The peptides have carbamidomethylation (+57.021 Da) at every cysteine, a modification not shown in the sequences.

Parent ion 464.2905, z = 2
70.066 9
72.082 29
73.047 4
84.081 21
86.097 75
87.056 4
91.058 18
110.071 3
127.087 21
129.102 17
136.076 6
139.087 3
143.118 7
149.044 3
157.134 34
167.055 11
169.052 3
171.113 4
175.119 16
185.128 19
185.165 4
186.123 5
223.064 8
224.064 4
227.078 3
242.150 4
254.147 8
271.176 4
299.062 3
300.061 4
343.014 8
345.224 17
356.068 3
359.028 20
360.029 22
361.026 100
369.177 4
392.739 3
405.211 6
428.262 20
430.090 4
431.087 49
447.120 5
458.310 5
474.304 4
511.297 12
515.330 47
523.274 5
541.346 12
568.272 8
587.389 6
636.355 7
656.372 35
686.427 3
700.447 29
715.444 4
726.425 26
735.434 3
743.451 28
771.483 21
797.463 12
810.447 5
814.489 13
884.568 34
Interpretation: LAGK[Carbamyl]GIGIR (90%)
Modified residues: carbamylation on K4
Elemental formula: C40H74N14O11
Calculated monoisotopic mass: 926.5661 Da
Mass error: +0.3 ppm
Intensity explained: 32%
Bonds covered: 7 of 8
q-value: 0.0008
Taxon: Pseudomonas aeruginosa
Neutral mass: 926.566 Da
Residues whose order the peaks leave open: G7-I8
Marked peaks:
70.066 9 unassigned
72.082 29 unassigned
73.047 4 unassigned
84.081 21 unassigned
86.097 75 imm(L/I)
87.056 4 unassigned
91.058 18 unassigned
110.071 3 unassigned
127.087 21 unassigned
129.102 17 unassigned
136.076 6 unassigned
139.087 3 unassigned
143.118 7 unassigned
149.044 3 unassigned
157.134 34 a2
167.055 11 unassigned
169.052 3 unassigned
171.113 4 unassigned
175.119 16 y1
185.128 19 b2
185.165 4 unassigned
186.123 5 unassigned
223.064 8 unassigned
224.064 4 unassigned
227.078 3 unassigned
242.150 4 b3
254.147 8 unassigned
271.176 4 y2-NH3
299.062 3 unassigned
300.061 4 unassigned
343.014 8 unassigned
345.224 17 y3
356.068 3 unassigned
359.028 20 unassigned
360.029 22 unassigned
361.026 100 unassigned
369.177 4 unassigned
392.739 3 unassigned
405.211 6 unassigned
428.262 20 unassigned
430.090 4 unassigned
431.087 49 unassigned
447.120 5 unassigned
458.310 5 y4
474.304 4 unassigned
511.297 12 unassigned
515.330 47 y5
523.274 5 unassigned
541.346 12 unassigned
568.272 8 unassigned
587.389 6 unassigned
636.355 7 unassigned
656.372 35 unassigned
686.427 3 y6
700.447 29 unassigned
715.444 4 unassigned
726.425 26 y7-NH3
735.434 3 unassigned
743.451 28 y7
771.483 21 unassigned
797.463 12 y8-NH3
810.447 5 unassigned
814.489 13 y8
884.568 34 unassigned

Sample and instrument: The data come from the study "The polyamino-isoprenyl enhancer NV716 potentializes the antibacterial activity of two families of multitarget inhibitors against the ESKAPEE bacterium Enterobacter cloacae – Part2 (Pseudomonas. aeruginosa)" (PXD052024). Organism(s): Pseudomonas aeruginosa BWHPSA046. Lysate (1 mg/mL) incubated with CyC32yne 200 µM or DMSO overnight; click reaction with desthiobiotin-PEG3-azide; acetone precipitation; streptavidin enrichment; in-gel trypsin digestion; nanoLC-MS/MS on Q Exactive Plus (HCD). Enzyme: trypsin. Instrument = Q Exactive Plus. Fragment m/z values are singly charged equivalents where a charge could be assigned, and as recorded otherwise.